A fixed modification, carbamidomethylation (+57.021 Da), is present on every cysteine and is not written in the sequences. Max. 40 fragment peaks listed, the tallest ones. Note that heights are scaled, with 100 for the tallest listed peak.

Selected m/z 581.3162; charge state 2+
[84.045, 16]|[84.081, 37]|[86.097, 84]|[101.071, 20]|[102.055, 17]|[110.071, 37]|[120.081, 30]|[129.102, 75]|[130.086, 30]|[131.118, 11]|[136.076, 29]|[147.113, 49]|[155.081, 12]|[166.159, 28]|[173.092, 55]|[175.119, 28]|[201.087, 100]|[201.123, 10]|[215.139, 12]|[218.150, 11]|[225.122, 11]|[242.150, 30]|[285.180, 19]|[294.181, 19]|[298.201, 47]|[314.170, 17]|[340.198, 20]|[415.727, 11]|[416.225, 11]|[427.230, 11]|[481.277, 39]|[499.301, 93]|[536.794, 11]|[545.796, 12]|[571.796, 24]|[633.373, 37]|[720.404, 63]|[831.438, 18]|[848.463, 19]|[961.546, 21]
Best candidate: AELQSPNKFK (99%)
PTMs: none
Calculated monoisotopic mass: 1160.6190 Da
Backbone bonds with an ion: 7 of 9
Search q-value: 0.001
Cleavage: one end was not made by the enzyme
Residues whose order the peaks leave open: P6-K8
Labelled peaks:
201.087 b2
86.097 imm L/I
129.102 y1-H2O
720.404 y6
173.092 a2
147.113 y1
481.277 y8^2
84.081 imm K-NH3
633.373 y5
130.086 y1-NH3
242.150 int LQ
120.081 imm F
961.546 y8
101.071 imm Q
340.198 int PNK
294.181 y2
848.463 y7
831.438 y7-NH3
314.170 b3
102.055 imm E
84.045 imm E-H2O
545.796 y9^2
536.794 y9-H2O^2
416.225 y7-NH3^2
415.727 y7-H2O^2
427.230 int SPNK

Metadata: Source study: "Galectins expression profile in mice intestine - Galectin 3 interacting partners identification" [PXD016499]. The specimen is from Mus musculus. Recorded for this sample: strain: C57BL/6; material: jejunum enterocytes. Protein digestion was performed with trypsin. The data were collected using HCD fragmentation.